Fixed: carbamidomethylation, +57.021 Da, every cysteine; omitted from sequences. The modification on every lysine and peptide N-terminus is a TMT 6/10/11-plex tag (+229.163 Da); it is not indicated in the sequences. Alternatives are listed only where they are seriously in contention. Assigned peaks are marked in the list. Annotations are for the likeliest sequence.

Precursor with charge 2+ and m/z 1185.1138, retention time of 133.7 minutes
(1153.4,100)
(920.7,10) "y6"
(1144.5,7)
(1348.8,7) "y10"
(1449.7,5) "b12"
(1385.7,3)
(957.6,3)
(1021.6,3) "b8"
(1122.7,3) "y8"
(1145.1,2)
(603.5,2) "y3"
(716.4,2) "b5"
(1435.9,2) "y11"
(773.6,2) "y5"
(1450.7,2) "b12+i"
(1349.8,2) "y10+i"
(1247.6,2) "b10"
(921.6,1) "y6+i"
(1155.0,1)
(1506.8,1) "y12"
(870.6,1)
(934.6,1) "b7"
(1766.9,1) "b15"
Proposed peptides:
- GPAFNM(ox)ASPESDFGINLK	high
Modifications: oxidation on M6
Calculated monoisotopic mass: 2368.2139 Da
Precursor mass error: -0.4 ppm
Matched intensity: 28%
Protein: Neuroblast differentiation-associated protein AHNAK (AHNAK, Q09666)
Residues: 5545-5562
Organism: Homo sapiens
Residues whose order the peaks leave open: G1-N5, P9-E10, S11-D12, G14-I15, N16-K18

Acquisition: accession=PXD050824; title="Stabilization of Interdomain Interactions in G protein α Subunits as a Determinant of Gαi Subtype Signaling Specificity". Species: Homo sapiens. Cleaved with trypsin. MS2 spectra: CID, acquired on Orbitrap Fusion. Fragment masses are of low resolution, good to about 0.5 m/z.